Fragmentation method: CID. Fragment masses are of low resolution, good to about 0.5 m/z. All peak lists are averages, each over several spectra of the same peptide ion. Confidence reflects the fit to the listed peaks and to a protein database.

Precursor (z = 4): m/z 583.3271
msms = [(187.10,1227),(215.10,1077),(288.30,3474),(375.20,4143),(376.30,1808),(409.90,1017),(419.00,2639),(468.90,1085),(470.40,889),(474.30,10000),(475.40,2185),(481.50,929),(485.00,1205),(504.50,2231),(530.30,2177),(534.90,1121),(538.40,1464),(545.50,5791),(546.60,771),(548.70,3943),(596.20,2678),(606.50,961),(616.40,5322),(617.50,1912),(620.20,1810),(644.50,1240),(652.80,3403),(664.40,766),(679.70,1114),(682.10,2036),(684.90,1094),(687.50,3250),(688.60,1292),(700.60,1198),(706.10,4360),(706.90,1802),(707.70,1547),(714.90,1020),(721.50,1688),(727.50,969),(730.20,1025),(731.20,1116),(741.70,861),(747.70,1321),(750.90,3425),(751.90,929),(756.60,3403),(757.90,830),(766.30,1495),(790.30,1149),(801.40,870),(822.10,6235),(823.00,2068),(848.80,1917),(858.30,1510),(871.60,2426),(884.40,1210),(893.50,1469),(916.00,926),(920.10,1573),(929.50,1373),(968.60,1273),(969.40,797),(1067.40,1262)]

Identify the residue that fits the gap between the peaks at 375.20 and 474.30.
gap=99.10; residue=valine (V); residue mass=99.07

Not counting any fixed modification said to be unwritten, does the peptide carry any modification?
No, nothing to report.

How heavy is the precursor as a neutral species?
2329.279 Da, from (m/z − 1.00728) × 4.

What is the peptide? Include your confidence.
TILFGEHAVVYGATALAAAVSLR
Est. probability: 0.99

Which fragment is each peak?
- y4, 474.30
- y5, 545.50
- y6, 616.40
- y21+++, 706.10
- y3, 375.20
- y2, 288.30
- y7, 687.50
- y9, 871.60
- y14++, 682.10
- y6 13C, 617.50
- b14-H2O++, 721.50
- b17++, 858.30
- b18++, 893.50
- y7 13C, 688.60
- b9, 968.60
- b12++, 644.50
- b9++, 485.00
- b9 13C, 969.40
- y5 13C, 546.60